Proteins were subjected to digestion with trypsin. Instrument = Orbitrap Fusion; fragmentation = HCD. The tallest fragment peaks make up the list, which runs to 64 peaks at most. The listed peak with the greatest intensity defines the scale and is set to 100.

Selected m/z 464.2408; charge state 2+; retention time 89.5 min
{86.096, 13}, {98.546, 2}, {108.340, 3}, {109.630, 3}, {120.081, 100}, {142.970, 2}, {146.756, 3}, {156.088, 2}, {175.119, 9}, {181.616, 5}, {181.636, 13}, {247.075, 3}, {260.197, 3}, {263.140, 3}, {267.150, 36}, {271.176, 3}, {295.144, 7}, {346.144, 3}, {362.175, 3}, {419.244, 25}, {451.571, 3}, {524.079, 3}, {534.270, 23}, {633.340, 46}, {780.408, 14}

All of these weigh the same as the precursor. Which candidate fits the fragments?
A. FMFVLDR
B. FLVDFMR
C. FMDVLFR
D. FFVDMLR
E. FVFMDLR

D fits best. b and y ions matched in the spectrum: 2 for A, 2 for B, 2 for C, 6 for D and 3 for E.

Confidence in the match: 99%
Interpreted peaks: 175.119 is y1, 419.244 is y3, 534.270 is y4, 633.340 is y5, 780.408 is y6, 295.144 is b2, 271.176 is y2-NH3, 267.150 is a2, 247.075 is int. DM, 346.144 is int. VDM, 86.096 is immonium L/I, 120.081 is immonium F